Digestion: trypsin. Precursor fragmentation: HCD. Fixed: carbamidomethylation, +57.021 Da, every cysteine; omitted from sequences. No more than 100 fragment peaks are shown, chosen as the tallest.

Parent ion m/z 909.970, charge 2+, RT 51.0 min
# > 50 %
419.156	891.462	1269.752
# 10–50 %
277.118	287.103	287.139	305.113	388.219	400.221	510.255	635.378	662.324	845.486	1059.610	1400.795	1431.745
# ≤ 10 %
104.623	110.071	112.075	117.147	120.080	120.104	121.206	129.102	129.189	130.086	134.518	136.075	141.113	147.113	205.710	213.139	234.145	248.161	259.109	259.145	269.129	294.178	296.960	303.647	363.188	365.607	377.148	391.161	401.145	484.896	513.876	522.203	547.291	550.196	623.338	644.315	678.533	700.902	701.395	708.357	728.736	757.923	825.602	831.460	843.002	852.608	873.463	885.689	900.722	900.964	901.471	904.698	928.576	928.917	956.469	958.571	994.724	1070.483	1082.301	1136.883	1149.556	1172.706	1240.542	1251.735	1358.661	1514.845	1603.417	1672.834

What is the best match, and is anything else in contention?
(+42.01)-DFNMPLTISRITPGSK [99%]

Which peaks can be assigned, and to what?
[(147.113, "y1"), (234.145, "y2"), (388.219, "y4"), (845.486, "y8"), (958.571, "y9"), (1059.610, "y10"), (1172.706, "y11"), (1269.752, "y12"), (635.378, "y12 2+"), (1400.795, "y13"), (700.902, "y13 2+"), (1514.845, "y14"), (757.923, "y14 2+"), (831.460, "y15 2+"), (305.113, "b2"), (419.156, "b3"), (550.196, "b4"), (1431.745, "b12"), (1672.834, "b15"), (129.102, "y1-H2O"), (130.086, "y1-NH3"), (1251.735, "y12-H2O"), (287.103, "b2-H2O"), (401.145, "b3-H2O"), (956.469, "b8-H2O"), (277.118, "a2"), (391.161, "a3"), (522.203, "a4"), (900.964, "precursor-H2O 2+"), (901.471, "precursor-NH3 2+"), (120.080, "imm(F)")]

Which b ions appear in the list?
b2, b3, b4, b12 and b15.